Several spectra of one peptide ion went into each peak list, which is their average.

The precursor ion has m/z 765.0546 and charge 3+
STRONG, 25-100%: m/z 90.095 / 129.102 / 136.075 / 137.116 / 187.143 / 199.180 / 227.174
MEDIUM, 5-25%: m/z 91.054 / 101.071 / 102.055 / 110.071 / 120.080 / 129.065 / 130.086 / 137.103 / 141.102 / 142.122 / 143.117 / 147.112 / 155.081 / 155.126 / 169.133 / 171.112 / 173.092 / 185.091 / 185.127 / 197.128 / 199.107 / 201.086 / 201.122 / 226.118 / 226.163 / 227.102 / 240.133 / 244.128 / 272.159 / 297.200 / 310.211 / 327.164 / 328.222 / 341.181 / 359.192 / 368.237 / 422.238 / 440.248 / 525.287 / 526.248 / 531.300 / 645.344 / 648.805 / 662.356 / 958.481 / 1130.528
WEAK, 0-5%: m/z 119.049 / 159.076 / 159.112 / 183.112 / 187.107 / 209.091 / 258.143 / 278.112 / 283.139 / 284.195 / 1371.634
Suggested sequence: IITIGS[Acetyl]VVGTM[Oxidation]GNGGQANYAAAK[Acetyl] [0.60]
Ion assignments: 227.17 b2 | 328.22 b3 | 171.11 y1-H2O | 310.21 b3-H2O | 199.18 a2 | 240.13 internal VGT-H2O | 258.14 internal VGT | 272.16 internal TIG | 101.07 Q immonium | 136.08 Y immonium | 143.12 K(ac) immonium

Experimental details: Sample source (organism): Escherichia coli. Peptides were fragmented with HCD.